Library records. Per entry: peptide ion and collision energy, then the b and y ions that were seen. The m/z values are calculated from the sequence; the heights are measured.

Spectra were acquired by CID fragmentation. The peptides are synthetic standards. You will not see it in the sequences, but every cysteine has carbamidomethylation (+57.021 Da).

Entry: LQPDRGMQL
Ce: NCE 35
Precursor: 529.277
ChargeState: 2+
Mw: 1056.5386
mass_to_charge: [816.40, 242.15, 463.73, 408.71, 472.73, 454.23, 448.22, 798.39, 260.16, 604.32, 719.35, 667.35, 926.45, 339.20, 334.18, 610.33, 305.67, 944.46]
intensity: [100, 34, 25, 22, 20, 8, 4, 4, 1, 1, 1, 1, 1, 1, 1, 1, 1, 1]
ann: ["y_7", "b_2", "b_8^2+", "y_7^2+", "y_8^2+", "b_4", "y_4", "b_7", "y_2", "y_5", "y_6", "b_6", "b_8", "b_3", "b_6^2+", "b_5", "b_5^2+", "y_8"]

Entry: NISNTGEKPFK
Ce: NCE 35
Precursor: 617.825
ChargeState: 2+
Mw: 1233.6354
mass_to_charge: [1007.52, 504.26, 391.23, 519.33, 705.39, 920.48, 806.44, 228.13, 560.80, 530.26, 716.32, 844.42, 1088.54, 460.75, 315.17, 648.37, 294.18, 587.28, 471.24, 403.72, 429.21, 941.47, 422.71, 1120.60, 353.20]
intensity: [100, 68, 26, 26, 24, 22, 19, 14, 11, 8, 8, 6, 6, 3, 3, 3, 3, 3, 2, 2, 1, 1, 1, 1, 1]
ann: ["y_9", "y_9^2+", "y_3", "y_4", "y_6", "y_8", "y_7", "b_2", "y_10^2+", "b_5", "b_7", "b_8", "b_10", "y_8^2+", "b_3", "y_5", "y_2", "b_6", "b_9^2+", "y_7^2+", "b_4", "b_9", "b_8^2+", "y_10", "y_6^2+"]

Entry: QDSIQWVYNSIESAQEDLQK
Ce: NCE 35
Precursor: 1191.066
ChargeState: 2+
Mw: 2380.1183
mass_to_charge: [1524.72, 918.45, 1047.50, 1361.65, 1247.61, 1623.79, 1160.58, 1809.87, 760.38, 831.42, 857.42, 632.33, 1020.48, 1463.68, 503.28, 1134.52, 969.47, 1069.52, 1937.92, 1334.64, 572.27, 812.40, 758.35, 388.26, 1221.55, 905.44, 444.21, 1621.75, 1550.71, 1127.04, 1749.81, 1878.85, 1026.01, 1993.88, 624.31, 681.33]
intensity: [100, 55, 54, 45, 36, 35, 26, 20, 18, 17, 14, 11, 10, 9, 9, 8, 7, 6, 5, 5, 4, 4, 4, 4, 3, 3, 3, 3, 3, 3, 2, 2, 2, 2, 1, 1]
ann: ["y_13", "y_8", "y_9", "y_12", "y_11", "y_14", "y_10", "y_15", "y_6", "y_7", "b_7", "y_5", "b_8", "b_12", "y_4", "b_9", "y_16^2+", "y_18^2+", "y_16", "b_11", "b_5", "y_14^2+", "b_6", "y_3", "b_10", "y_15^2+", "b_4", "b_14", "b_13", "y_19^2+", "b_15", "b_16", "y_17^2+", "b_17", "y_11^2+", "y_12^2+"]

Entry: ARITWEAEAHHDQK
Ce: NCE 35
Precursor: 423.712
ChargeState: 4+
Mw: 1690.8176
mass_to_charge: [468.22, 532.74, 314.68, 379.20, 442.28, 473.23, 514.76, 414.72, 417.52, 628.36, 625.78, 515.91, 275.17, 432.70, 368.18, 312.48, 341.23, 355.50, 488.90, 221.64, 222.11, 228.15, 757.40, 540.93, 390.20, 583.29, 479.24, 147.11, 451.21, 389.20, 332.66, 664.32, 171.12, 264.13, 773.36, 676.30, 138.09, 735.35, 828.44, 176.42, 732.85, 651.82, 864.40, 935.43, 1028.52]
intensity: [100, 92, 43, 33, 31, 25, 24, 22, 21, 20, 16, 13, 13, 11, 8, 7, 5, 5, 5, 4, 4, 4, 3, 3, 3, 2, 2, 2, 2, 1, 1, 1, 1, 1, 1, 1, 1, 1, 1, 1, 1, 1, 1, 1, 1]
ann: ["y_8^2+", "y_9^2+", "b_5^2+", "b_6^2+", "b_4", "b_12^3+", "b_9^2+", "b_7^2+", "y_10^3+", "b_5", "y_10^2+", "b_13^3+", "y_2", "y_7^2+", "y_6^2+", "y_8^3+", "b_3", "y_9^3+", "y_12^3+", "b_4^2+", "y_5^3+", "b_2", "b_6", "y_13^3+", "y_3", "b_10^2+", "b_8^2+", "y_1", "y_11^3+", "b_10^3+", "y_5^2+", "y_5", "b_3^2+", "y_4^2+", "b_13^2+", "y_11^2+", "y_2^2+", "y_6", "b_7", "y_4^3+", "y_12^2+", "b_11^2+", "y_7", "y_8", "b_9"]